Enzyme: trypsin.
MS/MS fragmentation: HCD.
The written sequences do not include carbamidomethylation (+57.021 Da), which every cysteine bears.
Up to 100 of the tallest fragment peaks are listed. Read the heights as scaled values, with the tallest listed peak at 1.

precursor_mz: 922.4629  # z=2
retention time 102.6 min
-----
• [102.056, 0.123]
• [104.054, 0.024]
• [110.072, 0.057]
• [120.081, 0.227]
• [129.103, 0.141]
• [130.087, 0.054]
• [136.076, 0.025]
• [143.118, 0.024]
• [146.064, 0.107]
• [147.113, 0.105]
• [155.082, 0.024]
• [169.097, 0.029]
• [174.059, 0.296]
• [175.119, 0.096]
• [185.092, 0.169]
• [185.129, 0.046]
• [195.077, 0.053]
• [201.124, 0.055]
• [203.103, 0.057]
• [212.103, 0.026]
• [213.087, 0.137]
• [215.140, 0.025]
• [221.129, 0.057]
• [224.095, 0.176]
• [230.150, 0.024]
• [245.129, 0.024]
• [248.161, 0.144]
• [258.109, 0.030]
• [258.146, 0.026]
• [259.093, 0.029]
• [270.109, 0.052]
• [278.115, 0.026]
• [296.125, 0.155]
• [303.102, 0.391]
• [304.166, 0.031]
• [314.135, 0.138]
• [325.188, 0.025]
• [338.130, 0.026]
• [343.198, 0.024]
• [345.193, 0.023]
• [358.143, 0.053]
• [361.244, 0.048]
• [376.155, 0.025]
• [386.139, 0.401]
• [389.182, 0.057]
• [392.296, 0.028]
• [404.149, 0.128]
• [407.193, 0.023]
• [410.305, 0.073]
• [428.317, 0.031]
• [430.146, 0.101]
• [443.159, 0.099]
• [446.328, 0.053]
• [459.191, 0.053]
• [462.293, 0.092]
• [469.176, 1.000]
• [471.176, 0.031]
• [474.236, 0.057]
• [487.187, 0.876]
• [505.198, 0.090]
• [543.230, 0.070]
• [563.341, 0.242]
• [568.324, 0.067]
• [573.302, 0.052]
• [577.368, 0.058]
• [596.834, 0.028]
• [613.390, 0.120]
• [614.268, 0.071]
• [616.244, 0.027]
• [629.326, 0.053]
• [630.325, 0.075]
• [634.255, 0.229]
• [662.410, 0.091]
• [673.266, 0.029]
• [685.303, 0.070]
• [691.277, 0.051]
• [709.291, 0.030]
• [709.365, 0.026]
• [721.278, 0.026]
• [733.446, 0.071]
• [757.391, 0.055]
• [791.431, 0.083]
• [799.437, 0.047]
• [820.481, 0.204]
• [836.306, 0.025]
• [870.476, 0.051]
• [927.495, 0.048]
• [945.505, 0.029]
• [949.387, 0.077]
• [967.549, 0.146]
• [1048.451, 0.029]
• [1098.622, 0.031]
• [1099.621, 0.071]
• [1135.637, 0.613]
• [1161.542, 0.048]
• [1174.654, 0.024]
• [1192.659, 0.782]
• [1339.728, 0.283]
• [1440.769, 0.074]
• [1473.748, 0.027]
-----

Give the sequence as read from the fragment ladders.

The 2+ precursor at m/z 922.4629 corresponds to a neutral mass of 1842.911 Da.

y ions: C-terminus first, starting mass water plus a proton (19.018):
y1 147.113: +128.095 = K
y2 248.161: +101.048 = T
y3 361.244: +113.083 = L/I
y4 462.293: +101.049 = T
y5 563.341: +101.048 = T
y6 662.410: +99.069 = V
y7 733.446: +71.036 = A
y8 820.481: +87.035 = S
y9 967.549: +147.068 = F
y11 1135.637: +168.088 = possibly A + P
y12 1192.659: +57.022 = G
y13 1339.728: +147.069 = F
y14 1440.769: +101.041 = T
What is left from the last y ion to MH+: 403.15 = residues left unassigned

b series, N-terminal residue first, counted from a proton (1.007):
b1 174.059: +173.052 = M with the terminal +42.01
b2 303.102: +129.043 = E
b3 404.149: +101.047 = T
b4 505.198: +101.049 = T
b6 709.291: +204.093 = possibly F + G

The steps fix [+42.0106]-METTFG[168.088 Da]FSAVTTLTK, where a mass stands for residues that they leave open. I and L are not distinguished.

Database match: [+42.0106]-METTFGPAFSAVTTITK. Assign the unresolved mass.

- PA: calculated 168.090, observed 168.088
The whole peptide comes to 1842.907 Da, against 1842.911 measured.

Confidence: 0.99
Ions assigned: Imm-E = 102.056 | Imm-M = 104.054 | Imm-F = 120.081 | y1-H2O = 129.103 | y1-NH3 = 130.087 | a1 = 146.064 | y1 = 147.113 | internal-GP = 155.082 | internal-PA = 169.097 | b1 = 174.059 | internal-TT-H2O = 185.092 | internal-VT = 201.124 | internal-TT = 203.103 | internal-TI = 215.140 | y2-H2O = 230.150 | y2 = 248.161 | internal-SAV = 258.146 | b2 = 303.102 | y3 = 361.244 | a3 = 376.155 | b3-H2O = 386.139 | b3 = 404.149 | internal-TTFG = 407.193 | y4 = 462.293 | internal-PAFSA = 474.236 | b4-H2O = 487.187 | b4 = 505.198 | y5 = 563.341 | y11^2 = 568.324 | internal-PAFSAV = 573.302 | y12^2 = 596.834 | b5-H2O = 634.255 | y6 = 662.410 | b6-H2O = 691.277 | b6 = 709.291 | y7 = 733.446 | y8 = 820.481 | y9 = 967.549 | y11 = 1135.637 | y12-H2O = 1174.654 | y12 = 1192.659 | y13 = 1339.728 | y14 = 1440.769